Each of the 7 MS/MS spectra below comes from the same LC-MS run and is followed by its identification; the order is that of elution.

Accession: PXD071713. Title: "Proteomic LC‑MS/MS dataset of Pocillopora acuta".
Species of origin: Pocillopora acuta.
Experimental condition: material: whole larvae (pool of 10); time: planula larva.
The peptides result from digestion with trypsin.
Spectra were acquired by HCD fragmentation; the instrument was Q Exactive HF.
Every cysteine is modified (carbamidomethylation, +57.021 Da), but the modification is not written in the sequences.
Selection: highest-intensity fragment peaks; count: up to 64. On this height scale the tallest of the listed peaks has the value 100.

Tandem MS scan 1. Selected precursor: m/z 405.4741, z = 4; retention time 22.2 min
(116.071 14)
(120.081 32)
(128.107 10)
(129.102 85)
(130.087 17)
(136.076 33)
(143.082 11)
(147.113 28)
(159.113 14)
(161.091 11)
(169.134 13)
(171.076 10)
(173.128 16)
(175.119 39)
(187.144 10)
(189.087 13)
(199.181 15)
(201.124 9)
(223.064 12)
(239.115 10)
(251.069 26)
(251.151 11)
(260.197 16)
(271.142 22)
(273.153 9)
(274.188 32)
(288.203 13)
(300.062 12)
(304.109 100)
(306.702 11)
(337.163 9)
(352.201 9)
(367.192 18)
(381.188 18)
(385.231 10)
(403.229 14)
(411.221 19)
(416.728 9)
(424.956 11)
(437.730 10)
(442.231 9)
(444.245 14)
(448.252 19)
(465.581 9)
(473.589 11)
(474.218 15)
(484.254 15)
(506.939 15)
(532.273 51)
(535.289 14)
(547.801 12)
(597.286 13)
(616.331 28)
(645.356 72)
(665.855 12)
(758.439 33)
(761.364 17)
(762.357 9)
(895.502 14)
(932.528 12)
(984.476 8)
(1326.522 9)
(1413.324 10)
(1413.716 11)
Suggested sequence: VTSVHAQHLIEEVR with an M+1 precursor 99%
Explained intensity: 35%
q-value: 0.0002
Identified fragments:
(116.071 14) none
(120.081 32) none
(128.107 10) none
(129.102 85) none
(130.087 17) none
(136.076 33) none
(143.082 11) none
(147.113 28) none
(159.113 14) none
(161.091 11) none
(169.134 13) none
(171.076 10) none
(173.128 16) a2+
(175.119 39) y1+
(187.144 10) none
(189.087 13) none
(199.181 15) none
(201.124 9) b2+
(223.064 12) none
(239.115 10) none
(251.069 26) none
(251.151 11) none
(260.197 16) none
(271.142 22) none
(273.153 9) none
(274.188 32) y2+
(288.203 13) none
(300.062 12) none
(304.109 100) none
(306.702 11) none
(337.163 9) internal HAQ
(352.201 9) none
(367.192 18) none
(381.188 18) none
(385.231 10) none
(403.229 14) y3+
(411.221 19) y10+++
(416.728 9) none
(424.956 11) none
(437.730 10) none
(442.231 9) none
(444.245 14) y11+++
(448.252 19) y7++
(465.581 9) none
(473.589 11) none
(474.218 15) internal HAQH
(484.254 15) none
(506.939 15) y13+++
(532.273 51) y4+
(535.289 14) b10-NH3++
(547.801 12) y9++
(597.286 13) none
(616.331 28) y10++
(645.356 72) y5+
(665.855 12) none
(758.439 33) y6+
(761.364 17) none
(762.357 9) none
(895.502 14) y7+
(932.528 12) none
(984.476 8) none
(1326.522 9) none
(1413.324 10) none
(1413.716 11) none

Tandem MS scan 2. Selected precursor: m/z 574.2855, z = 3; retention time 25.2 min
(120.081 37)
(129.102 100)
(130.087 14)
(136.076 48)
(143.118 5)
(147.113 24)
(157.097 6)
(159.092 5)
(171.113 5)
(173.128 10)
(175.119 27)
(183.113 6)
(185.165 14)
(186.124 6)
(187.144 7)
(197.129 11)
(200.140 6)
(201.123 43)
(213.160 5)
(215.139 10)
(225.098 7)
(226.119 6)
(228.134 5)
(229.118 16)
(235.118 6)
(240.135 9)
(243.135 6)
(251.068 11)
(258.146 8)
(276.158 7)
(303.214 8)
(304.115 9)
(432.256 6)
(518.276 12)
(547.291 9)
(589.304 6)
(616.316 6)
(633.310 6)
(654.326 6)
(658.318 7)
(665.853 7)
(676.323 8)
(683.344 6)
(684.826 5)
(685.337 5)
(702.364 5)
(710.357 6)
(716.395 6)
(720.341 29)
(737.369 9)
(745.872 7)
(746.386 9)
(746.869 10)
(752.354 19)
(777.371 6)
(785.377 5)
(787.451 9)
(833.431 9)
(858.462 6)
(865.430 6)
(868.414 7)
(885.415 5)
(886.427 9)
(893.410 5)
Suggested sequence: DLAQDKNTISDLEEK with an M+2 precursor 99%
Explained intensity: 40%
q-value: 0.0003
Identified fragments:
(120.081 37) none
(129.102 100) y1-H2O+
(130.087 14) y1-NH3+
(136.076 48) none
(143.118 5) none
(147.113 24) y1+
(157.097 6) none
(159.092 5) none
(171.113 5) none
(173.128 10) none
(175.119 27) none
(183.113 6) none
(185.165 14) none
(186.124 6) none
(187.144 7) none
(197.129 11) none
(200.140 6) none
(201.123 43) a2+
(213.160 5) none
(215.139 10) none
(225.098 7) none
(226.119 6) none
(228.134 5) none
(229.118 16) b2+
(235.118 6) none
(240.135 9) none
(243.135 6) none
(251.068 11) none
(258.146 8) y2-H2O+
(276.158 7) y2+
(303.214 8) none
(304.115 9) none
(432.256 6) none
(518.276 12) y4+
(547.291 9) none
(589.304 6) none
(616.316 6) none
(633.310 6) y5+
(654.326 6) none
(658.318 7) none
(665.853 7) none
(676.323 8) none
(683.344 6) none
(684.826 5) none
(685.337 5) none
(702.364 5) none
(710.357 6) y12++
(716.395 6) none
(720.341 29) y6+
(737.369 9) none
(745.872 7) y13++
(746.386 9) none
(746.869 10) none
(752.354 19) none
(777.371 6) none
(785.377 5) b7+
(787.451 9) none
(833.431 9) y7+
(858.462 6) none
(865.430 6) none
(868.414 7) b8-H2O+
(885.415 5) none
(886.427 9) b8+
(893.410 5) none

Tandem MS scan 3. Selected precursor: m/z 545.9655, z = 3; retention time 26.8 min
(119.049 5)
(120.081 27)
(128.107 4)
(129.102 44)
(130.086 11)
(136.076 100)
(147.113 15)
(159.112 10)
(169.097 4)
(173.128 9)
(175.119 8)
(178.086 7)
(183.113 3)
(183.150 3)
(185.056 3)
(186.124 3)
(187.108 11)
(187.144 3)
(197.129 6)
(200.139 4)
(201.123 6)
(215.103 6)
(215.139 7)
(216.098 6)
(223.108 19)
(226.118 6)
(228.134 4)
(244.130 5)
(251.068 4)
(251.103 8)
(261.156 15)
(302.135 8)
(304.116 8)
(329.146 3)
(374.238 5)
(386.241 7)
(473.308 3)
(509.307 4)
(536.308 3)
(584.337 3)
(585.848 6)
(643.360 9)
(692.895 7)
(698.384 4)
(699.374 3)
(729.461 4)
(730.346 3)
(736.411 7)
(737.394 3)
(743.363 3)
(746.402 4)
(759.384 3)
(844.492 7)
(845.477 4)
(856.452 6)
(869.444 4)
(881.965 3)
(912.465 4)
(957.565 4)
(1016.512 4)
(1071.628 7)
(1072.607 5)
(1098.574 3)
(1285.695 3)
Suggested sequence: YSVDVNLDKQVINK with an M+1 precursor 99%
Explained intensity: 65%
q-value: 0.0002
Identified fragments:
(119.049 5) none
(120.081 27) none
(128.107 4) none
(129.102 44) y1-H2O+
(130.086 11) y1-NH3+
(136.076 100) imm. Y
(147.113 15) y1+
(159.112 10) internal SV-CO
(169.097 4) internal SV-H2O
(173.128 9) none
(175.119 8) none
(178.086 7) none
(183.113 3) none
(183.150 3) none
(185.056 3) none
(186.124 3) none
(187.108 11) internal SV
(187.144 3) none
(197.129 6) none
(200.139 4) internal NL-CO
(201.123 6) none
(215.103 6) internal VD
(215.139 7) none
(216.098 6) none
(223.108 19) a2+
(226.118 6) none
(228.134 4) internal NL
(244.130 5) y2-NH3+
(251.068 4) none
(251.103 8) b2+
(261.156 15) y2+
(302.135 8) internal SVD
(304.116 8) none
(329.146 3) internal DVN
(374.238 5) y3+
(386.241 7) none
(473.308 3) y4+
(509.307 4) none
(536.308 3) y9++
(584.337 3) y5-NH3+
(585.848 6) y10++
(643.360 9) y11++
(692.895 7) y12++
(698.384 4) none
(699.374 3) none
(729.461 4) y6+
(730.346 3) none
(736.411 7) y13++
(737.394 3) none
(743.363 3) none
(746.402 4) none
(759.384 3) none
(844.492 7) y7+
(845.477 4) none
(856.452 6) none
(869.444 4) none
(881.965 3) none
(912.465 4) none
(957.565 4) y8+
(1016.512 4) b9-H2O+
(1071.628 7) y9+
(1072.607 5) none
(1098.574 3) none
(1285.695 3) y11+

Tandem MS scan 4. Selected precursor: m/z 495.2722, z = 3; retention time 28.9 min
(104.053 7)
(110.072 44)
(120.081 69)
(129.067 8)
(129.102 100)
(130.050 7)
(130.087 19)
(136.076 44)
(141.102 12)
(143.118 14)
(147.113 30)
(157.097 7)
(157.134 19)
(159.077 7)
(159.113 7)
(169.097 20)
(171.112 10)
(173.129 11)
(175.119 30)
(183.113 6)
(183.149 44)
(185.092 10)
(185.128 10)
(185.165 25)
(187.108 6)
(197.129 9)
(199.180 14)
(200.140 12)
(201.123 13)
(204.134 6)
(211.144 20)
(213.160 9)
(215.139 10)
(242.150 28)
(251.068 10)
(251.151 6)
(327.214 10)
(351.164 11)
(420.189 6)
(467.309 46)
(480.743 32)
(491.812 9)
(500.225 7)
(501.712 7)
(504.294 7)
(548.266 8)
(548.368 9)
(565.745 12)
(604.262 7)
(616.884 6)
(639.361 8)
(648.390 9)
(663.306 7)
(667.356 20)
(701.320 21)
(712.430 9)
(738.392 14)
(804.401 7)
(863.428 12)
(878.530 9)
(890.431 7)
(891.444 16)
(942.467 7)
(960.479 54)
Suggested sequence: AGIAPLPSIDHTYK with an M+1 precursor 90%
Explained intensity: 36%
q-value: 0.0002
Identified fragments:
(104.053 7) none
(110.072 44) imm. H
(120.081 69) none
(129.067 8) b2+
(129.102 100) y1-H2O+
(130.050 7) none
(130.087 19) y1-NH3+
(136.076 44) imm. Y
(141.102 12) none
(143.118 14) none
(147.113 30) y1+
(157.097 7) none
(157.134 19) none
(159.077 7) none
(159.113 7) none
(169.097 20) none
(171.112 10) none
(173.129 11) none
(175.119 30) none
(183.113 6) none
(183.149 44) none
(185.092 10) none
(185.128 10) none
(185.165 25) none
(187.108 6) none
(197.129 9) none
(199.180 14) none
(200.140 12) none
(201.123 13) none
(204.134 6) none
(211.144 20) none
(213.160 9) none
(215.139 10) none
(242.150 28) b3+
(251.068 10) none
(251.151 6) none
(327.214 10) none
(351.164 11) none
(420.189 6) none
(467.309 46) none
(480.743 32) y8++
(491.812 9) none
(500.225 7) none
(501.712 7) none
(504.294 7) none
(548.266 8) none
(548.368 9) none
(565.745 12) none
(604.262 7) none
(616.884 6) none
(639.361 8) none
(648.390 9) none
(663.306 7) y5+
(667.356 20) none
(701.320 21) none
(712.430 9) none
(738.392 14) none
(804.401 7) none
(863.428 12) y7+
(878.530 9) none
(890.431 7) none
(891.444 16) none
(942.467 7) y8-H2O+
(960.479 54) y8+

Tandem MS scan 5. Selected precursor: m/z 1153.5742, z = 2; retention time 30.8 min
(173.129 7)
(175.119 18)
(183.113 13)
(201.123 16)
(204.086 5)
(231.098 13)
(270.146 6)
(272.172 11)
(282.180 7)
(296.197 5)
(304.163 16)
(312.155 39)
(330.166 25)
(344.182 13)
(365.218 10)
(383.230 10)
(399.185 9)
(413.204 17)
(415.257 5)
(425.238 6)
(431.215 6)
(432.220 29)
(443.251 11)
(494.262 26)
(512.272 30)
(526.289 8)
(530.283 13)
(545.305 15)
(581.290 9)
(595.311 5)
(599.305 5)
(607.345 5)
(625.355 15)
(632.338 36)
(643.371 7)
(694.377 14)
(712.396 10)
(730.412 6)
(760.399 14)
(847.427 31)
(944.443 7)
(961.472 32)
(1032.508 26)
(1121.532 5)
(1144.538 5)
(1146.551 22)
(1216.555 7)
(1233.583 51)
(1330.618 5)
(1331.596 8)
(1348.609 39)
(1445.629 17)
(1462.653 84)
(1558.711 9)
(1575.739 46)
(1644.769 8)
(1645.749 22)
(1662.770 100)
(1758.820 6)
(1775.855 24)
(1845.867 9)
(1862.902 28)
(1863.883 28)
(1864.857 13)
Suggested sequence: VTELSLSLNDSNANSQSLQER with an M+1 precursor 99%
Explained intensity: 80%
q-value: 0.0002
Source protein: Rootletin-like coiled-coil domain-containing protein (pdam_00009995, A0A3M6V0K0)
Identified fragments:
(173.129 7) a2+
(175.119 18) y1+
(183.113 13) b2-H2O+
(201.123 16) b2+
(204.086 5) none
(231.098 13) internal TE
(270.146 6) none
(272.172 11) none
(282.180 7) none
(296.197 5) none
(304.163 16) y2+
(312.155 39) b3-H2O+
(330.166 25) b3+
(344.182 13) internal TEL
(365.218 10) none
(383.230 10) none
(399.185 9) none
(413.204 17) none
(415.257 5) a4+
(425.238 6) b4-H2O+
(431.215 6) internal TELS
(432.220 29) y3+
(443.251 11) b4+
(494.262 26) none
(512.272 30) b5-H2O+
(526.289 8) none
(530.283 13) b5+
(545.305 15) y4+
(581.290 9) none
(595.311 5) none
(599.305 5) none
(607.345 5) none
(625.355 15) b6-H2O+
(632.338 36) y5+
(643.371 7) b6+
(694.377 14) none
(712.396 10) none
(730.412 6) none
(760.399 14) y6+
(847.427 31) y7+
(944.443 7) y8-NH3+
(961.472 32) y8+
(1032.508 26) y9+
(1121.532 5) none
(1144.538 5) none
(1146.551 22) y10+
(1216.555 7) y11-NH3+
(1233.583 51) y11+
(1330.618 5) none
(1331.596 8) y12-NH3+
(1348.609 39) y12+
(1445.629 17) y13-NH3+
(1462.653 84) y13+
(1558.711 9) y14-NH3+
(1575.739 46) y14+
(1644.769 8) y15-H2O+
(1645.749 22) y15-NH3+
(1662.770 100) y15+
(1758.820 6) y16-NH3+
(1775.855 24) y16+
(1845.867 9) y17-NH3+
(1862.902 28) y17+
(1863.883 28) none
(1864.857 13) none

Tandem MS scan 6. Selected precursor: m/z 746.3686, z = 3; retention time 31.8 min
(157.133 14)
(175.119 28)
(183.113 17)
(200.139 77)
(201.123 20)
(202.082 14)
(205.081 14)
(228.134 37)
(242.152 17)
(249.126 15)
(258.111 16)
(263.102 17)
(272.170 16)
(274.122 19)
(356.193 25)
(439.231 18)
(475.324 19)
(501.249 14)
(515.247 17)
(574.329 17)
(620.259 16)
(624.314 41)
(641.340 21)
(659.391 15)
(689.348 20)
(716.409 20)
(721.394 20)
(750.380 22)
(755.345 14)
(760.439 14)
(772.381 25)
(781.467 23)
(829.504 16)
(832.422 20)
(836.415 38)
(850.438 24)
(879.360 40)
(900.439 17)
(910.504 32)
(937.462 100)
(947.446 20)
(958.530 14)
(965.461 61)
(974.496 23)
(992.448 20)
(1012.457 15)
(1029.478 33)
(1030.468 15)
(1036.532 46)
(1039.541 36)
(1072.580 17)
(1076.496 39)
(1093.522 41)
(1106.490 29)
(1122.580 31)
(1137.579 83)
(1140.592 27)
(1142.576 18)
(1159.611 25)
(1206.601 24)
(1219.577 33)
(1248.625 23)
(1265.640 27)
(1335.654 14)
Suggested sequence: AKQNQAMQELQDEMDSLKK with an M+2 precursor 99%
Explained intensity: 34%
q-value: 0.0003
Source protein: Myosin motor domain-containing protein (pdam_00004233, A0A3M6UH47)
Identified fragments:
(157.133 14) none
(175.119 28) none
(183.113 17) b2-NH3+
(200.139 77) b2+
(201.123 20) none
(202.082 14) none
(205.081 14) none
(228.134 37) none
(242.152 17) none
(249.126 15) none
(258.111 16) none
(263.102 17) none
(272.170 16) none
(274.122 19) none
(356.193 25) none
(439.231 18) none
(475.324 19) y4+
(501.249 14) none
(515.247 17) b9++
(574.329 17) none
(620.259 16) none
(624.314 41) b6-NH3+
(641.340 21) b6+
(659.391 15) none
(689.348 20) none
(716.409 20) none
(721.394 20) y6+
(750.380 22) none
(755.345 14) b7-NH3+
(760.439 14) none
(772.381 25) b7+
(781.467 23) none
(829.504 16) none
(832.422 20) y7-H2O+
(836.415 38) none
(850.438 24) y7+
(879.360 40) none
(900.439 17) b8+
(910.504 32) none
(937.462 100) none
(947.446 20) y8-H2O+
(958.530 14) none
(965.461 61) y8+
(974.496 23) none
(992.448 20) none
(1012.457 15) b9-NH3+
(1029.478 33) b9+
(1030.468 15) none
(1036.532 46) none
(1039.541 36) none
(1072.580 17) none
(1076.496 39) y9-NH3+
(1093.522 41) y9+
(1106.490 29) none
(1122.580 31) none
(1137.579 83) none
(1140.592 27) none
(1142.576 18) b10+
(1159.611 25) none
(1206.601 24) y10+
(1219.577 33) none
(1248.625 23) none
(1265.640 27) none
(1335.654 14) y11+

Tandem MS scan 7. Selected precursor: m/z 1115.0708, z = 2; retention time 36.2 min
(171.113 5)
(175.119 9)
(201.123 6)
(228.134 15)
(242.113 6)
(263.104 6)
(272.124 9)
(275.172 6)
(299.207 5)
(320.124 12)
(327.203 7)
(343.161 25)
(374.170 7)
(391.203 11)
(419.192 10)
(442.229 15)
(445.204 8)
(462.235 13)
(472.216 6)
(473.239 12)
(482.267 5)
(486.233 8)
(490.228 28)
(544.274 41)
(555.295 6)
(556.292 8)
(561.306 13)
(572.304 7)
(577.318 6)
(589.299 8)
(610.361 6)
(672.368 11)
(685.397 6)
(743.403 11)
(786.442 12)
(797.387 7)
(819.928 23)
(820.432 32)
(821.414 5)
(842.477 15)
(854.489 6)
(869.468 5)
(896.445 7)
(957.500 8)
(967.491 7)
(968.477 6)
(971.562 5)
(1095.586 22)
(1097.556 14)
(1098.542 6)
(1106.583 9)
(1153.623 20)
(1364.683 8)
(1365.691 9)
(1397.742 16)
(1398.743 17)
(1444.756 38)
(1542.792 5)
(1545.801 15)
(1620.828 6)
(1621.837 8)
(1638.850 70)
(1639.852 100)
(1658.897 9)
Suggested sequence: FDGVAVPGSPFPVDVAKPGDAGK with an M+2 precursor 99%
Explained intensity: 67%
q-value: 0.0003
Identified fragments:
(171.113 5) none
(175.119 9) none
(201.123 6) none
(228.134 15) internal GVA
(242.113 6) internal PGS
(263.104 6) b2+
(272.124 9) internal DGV
(275.172 6) y3+
(299.207 5) internal VAK
(320.124 12) b3+
(327.203 7) internal GVAV
(343.161 25) internal DGVA
(374.170 7) none
(391.203 11) none
(419.192 10) b4+
(442.229 15) none
(445.204 8) none
(462.235 13) a5+
(472.216 6) b5-H2O+
(473.239 12) none
(482.267 5) none
(486.233 8) internal PGSPF
(490.228 28) b5+
(544.274 41) y6+
(555.295 6) none
(556.292 8) none
(561.306 13) a6+
(572.304 7) none
(577.318 6) y12++
(589.299 8) b6+
(610.361 6) internal PVDVAK
(672.368 11) y7+
(685.397 6) none
(743.403 11) y8+
(786.442 12) none
(797.387 7) none
(819.928 23) y17++
(820.432 32) y17++ M+1
(821.414 5) none
(842.477 15) y9+
(854.489 6) none
(869.468 5) y18++
(896.445 7) none
(957.500 8) y10+
(967.491 7) none
(968.477 6) b20-NH3++
(971.562 5) none
(1095.586 22) none
(1097.556 14) none
(1098.542 6) none
(1106.583 9) none
(1153.623 20) y12+
(1364.683 8) none
(1365.691 9) none
(1397.742 16) y14+
(1398.743 17) y14+ M+1
(1444.756 38) none
(1542.792 5) none
(1545.801 15) none
(1620.828 6) y17-H2O+
(1621.837 8) y17-NH3+
(1638.850 70) y17+
(1639.852 100) y17+ M+1
(1658.897 9) none